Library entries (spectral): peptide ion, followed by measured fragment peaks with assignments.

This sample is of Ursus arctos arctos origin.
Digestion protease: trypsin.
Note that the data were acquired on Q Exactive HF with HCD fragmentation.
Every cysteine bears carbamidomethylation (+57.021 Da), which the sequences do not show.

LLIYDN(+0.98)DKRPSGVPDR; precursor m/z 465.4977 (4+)
129.103,16%
130.087,6%
136.076,60% (Y immonium)
147.113,8%
158.093,4% (y1-NH3)
166.062,8%
173.129,4%
175.119,53% (y1)
194.104,4% (y3++)
199.181,73% (a2)
209.845,8%
215.139,4%
223.156,6%
227.176,18% (b2)
229.119,5%
233.093,4%
234.125,8%
239.115,4%
249.160,26% (int. IY-CO)
251.150,26%
262.141,5%
272.172,22%
277.155,5% (int. IY)
279.099,4% (int. YD)
319.162,9%
338.183,8%
362.865,4%
370.172,4% (y3-NH3)
376.205,5% (y10+++)
387.199,14% (y3)
400.208,18%
409.214,22%
414.546,7% (y11+++)
451.268,11%
456.753,10%
495.269,4%
497.280,5% (y9-H2O++)
497.776,5% (y9-NH3++)
506.289,100% (y9++)
507.243,7% (y13+++)
543.293,5% (y5)
543.794,7%
555.289,4% (y10-NH3++)
562.301,4%
563.303,6%
563.802,41% (y10++)
579.315,6%
580.309,7%
581.313,11%
589.294,4%
612.807,7% (y11-NH3++)
621.316,60% (y11++)
669.831,7% (y12-H2O++)
670.324,7%
678.830,59% (y12++)
680.363,35%
727.375,26% (y7)
751.358,10% (y13-H2O++)
760.362,61% (y13++)
817.409,9%
837.454,10%
1067.513,5%
1182.536,6%
1345.601,7%
Certainty: near certain

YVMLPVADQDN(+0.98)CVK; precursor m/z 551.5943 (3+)
119.049,6%
120.082,11%
129.103,24% (y1-H2O)
130.087,12% (y1-NH3)
136.076,100% (Y immonium)
147.113,24% (y1)
169.134,17%
175.119,16%
197.129,16%
199.107,9%
209.363,9%
215.139,6%
217.137,7%
227.102,16%
235.145,27% (a2)
242.150,31%
246.181,6% (y2)
249.160,34%
262.669,11%
263.140,35% (b2)
268.166,6% (int. PVA)
274.188,6%
277.155,7%
302.205,7%
310.177,59%
339.167,5%
359.120,7% (int. DQD)
360.192,9%
383.193,7% (int. PVAD)
387.271,15%
394.180,26% (b3)
405.214,7%
406.214,11% (y3)
420.223,6%
421.208,8%
438.236,7%
479.268,7% (a4)
494.234,7%
507.258,12% (b4)
521.240,14% (y4)
524.332,21%
567.317,5%
604.319,7% (b5)
607.318,6%
608.324,7%
636.259,18% (y5)
653.374,24%
738.330,6%
747.293,11% (y6-NH3)
752.447,13%
753.440,6%
757.425,6%
758.430,8%
764.329,10% (y6)
779.363,9%
824.374,22%
825.376,54%
879.336,17% (y7)
901.391,6%
938.458,9%
950.386,20% (y8)
972.506,10%
1087.551,7%
1216.594,7%
Certainty: near certain

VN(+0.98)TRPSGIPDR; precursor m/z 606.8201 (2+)
110.072,1%
112.087,2% (R-NH3 immonium)
129.103,1%
175.119,22% (y1)
213.087,1% (int. PD)
215.103,1% (b2)
241.130,5%
258.156,3% (int. TR)
370.172,5% (y3-NH3)
371.200,2% (y7++)
387.199,3% (y3)
449.249,1% (y8++)
472.253,3% (b4)
477.759,2%
490.769,2% (y9-H2O++)
499.773,100% (y9++)
557.299,2% (y5)
584.355,1%
597.812,2% (precursor-H2O++)
598.307,2% (precursor-NH3++)
612.347,3%
713.366,2%
741.389,18% (y7)
798.443,3% (a8)
824.425,10%
826.443,4% (b8)
1038.522,8% (b10)
1096.528,1%
Certainty: near certain